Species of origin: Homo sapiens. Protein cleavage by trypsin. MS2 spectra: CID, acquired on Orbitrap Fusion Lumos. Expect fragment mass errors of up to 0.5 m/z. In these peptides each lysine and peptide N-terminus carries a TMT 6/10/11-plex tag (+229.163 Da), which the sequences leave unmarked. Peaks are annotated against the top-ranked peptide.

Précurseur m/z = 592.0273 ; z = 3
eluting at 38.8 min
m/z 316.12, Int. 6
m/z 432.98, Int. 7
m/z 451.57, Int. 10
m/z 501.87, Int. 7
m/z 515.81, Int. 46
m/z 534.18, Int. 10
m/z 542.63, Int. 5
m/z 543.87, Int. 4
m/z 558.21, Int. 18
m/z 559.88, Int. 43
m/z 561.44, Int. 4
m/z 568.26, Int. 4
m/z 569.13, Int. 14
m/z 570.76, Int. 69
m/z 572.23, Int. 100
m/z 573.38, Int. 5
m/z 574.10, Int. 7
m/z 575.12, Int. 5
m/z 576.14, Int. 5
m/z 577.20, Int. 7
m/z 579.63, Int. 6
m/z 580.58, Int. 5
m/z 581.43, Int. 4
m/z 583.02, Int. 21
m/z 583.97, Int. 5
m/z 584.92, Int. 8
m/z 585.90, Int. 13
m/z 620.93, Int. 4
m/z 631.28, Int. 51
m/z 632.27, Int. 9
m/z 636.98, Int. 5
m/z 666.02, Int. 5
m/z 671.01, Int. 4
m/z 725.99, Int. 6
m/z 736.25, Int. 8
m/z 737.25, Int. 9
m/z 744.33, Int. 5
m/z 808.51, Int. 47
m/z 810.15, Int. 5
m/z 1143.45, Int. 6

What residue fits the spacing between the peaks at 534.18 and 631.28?
Measured gap 97.10 versus residue mass 97.05: a match to proline (P).

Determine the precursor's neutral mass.
It is 1773.060 Da, since (m/z − 1.00728) × 3 gives that value.

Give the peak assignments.
572.23 b7²⁺, 631.28 y4, 515.81 b6²⁺, 585.90 p-H2O³⁺, 451.57 b4²⁺, 534.18 y3, 632.27 y4 13C, 432.98 y2, 316.12 y4²⁺, 1143.45 b7, 744.33 y5, 620.93 b8²⁺

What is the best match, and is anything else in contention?
EKGEGALPTGK
Match probability: 98%

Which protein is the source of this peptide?
Protein LYRIC (MTDH, Q86UE4), residues 431 to 441.

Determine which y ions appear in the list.
y2, y3, y4 and y5.

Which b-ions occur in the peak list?
b4, b6, b7 and b8.